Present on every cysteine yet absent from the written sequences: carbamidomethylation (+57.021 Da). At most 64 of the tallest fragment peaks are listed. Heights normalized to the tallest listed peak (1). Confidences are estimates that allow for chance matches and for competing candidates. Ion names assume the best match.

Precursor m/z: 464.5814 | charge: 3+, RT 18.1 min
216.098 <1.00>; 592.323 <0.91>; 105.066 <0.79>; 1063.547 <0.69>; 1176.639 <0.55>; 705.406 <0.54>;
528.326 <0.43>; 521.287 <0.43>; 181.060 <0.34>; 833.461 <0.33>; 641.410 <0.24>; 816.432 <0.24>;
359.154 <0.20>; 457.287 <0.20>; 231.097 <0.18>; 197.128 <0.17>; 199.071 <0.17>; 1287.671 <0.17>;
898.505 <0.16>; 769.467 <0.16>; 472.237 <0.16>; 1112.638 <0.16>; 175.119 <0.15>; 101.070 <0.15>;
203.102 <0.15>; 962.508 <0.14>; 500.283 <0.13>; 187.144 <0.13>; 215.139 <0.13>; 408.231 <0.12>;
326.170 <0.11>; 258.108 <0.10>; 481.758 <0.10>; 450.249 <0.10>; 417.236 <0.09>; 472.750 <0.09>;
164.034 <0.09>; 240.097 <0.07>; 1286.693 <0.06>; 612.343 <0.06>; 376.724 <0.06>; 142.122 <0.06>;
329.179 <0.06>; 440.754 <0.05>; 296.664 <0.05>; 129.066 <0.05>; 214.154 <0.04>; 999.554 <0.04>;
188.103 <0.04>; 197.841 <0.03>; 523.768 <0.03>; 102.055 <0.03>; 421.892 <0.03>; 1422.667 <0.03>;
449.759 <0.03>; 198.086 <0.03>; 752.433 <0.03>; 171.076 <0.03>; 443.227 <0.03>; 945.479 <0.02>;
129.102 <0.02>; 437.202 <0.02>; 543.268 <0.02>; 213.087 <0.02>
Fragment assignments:
y1 +R	175.12
y3 +M[+15.9949]K	450.25
y4 +A	521.29
y5 +A	592.32
y5^2	296.66
y6 +L	705.41
y7 +Q	833.46
y7^2	417.24
y8 +E	962.51
y8^2	481.76
y9 +T	1063.55
y10 +I	1176.64
b2 +SQ	216.10
b3 +I	329.18
y4-CH4SO	457.29
y5-CH4SO	528.33
y6-CH4SO	641.41
y7-CH4SO	769.47
y7-NH3	816.43
y8-CH4SO	898.51
y8-NH3	945.48
y8-CH4SO^2	449.76
y8-H2O^2	472.75
y9-CH4SO	999.55
y9-NH3^2	523.77
y10-CH4SO	1112.64
y11-H2O	1286.69
y11-NH3	1287.67
b2-H2O	198.09
b2-NH3	199.07
a2	188.10
int(IT-CO)	187.14
int(IT-H2O)	197.13
int(TE-CO)	203.10
int(TE-H2O)	213.09
int(IT)	215.14
int(TE)	231.10
int(EQ-H2O)	240.10
int(EQ)	258.11
int(TEQ)	359.15
int(QITE)	472.24
imm. Q	101.07
imm. E	102.06
Best hit: SQITEQLAAM[+15.9949]KR
P(correct): 0.99
Elemental formula: C57H102N18O20S
Theoretical neutral mass: 1390.7238 Da
Backbone bonds with an ion: 9 of 11
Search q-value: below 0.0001
Protein match: Eukaryotic translation initiation factor 3 subunit L (SMACR_00095, A0A8S8ZTP2)
Neutral mass: 1390.722 Da

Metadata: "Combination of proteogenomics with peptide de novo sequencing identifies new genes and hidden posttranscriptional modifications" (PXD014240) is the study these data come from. The origin of the sample is Sordaria macrospora. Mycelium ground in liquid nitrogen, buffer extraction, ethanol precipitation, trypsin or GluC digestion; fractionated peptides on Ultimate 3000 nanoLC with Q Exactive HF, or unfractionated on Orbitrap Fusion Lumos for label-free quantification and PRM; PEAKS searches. The sample: strain: R19027 (wild type); genotype: wild type; genome: PRJNA391581; material: mycelium; time: 7 days; medium: BMM liquid medium; method: trypsin digestion, pH 8. Digest: trypsin.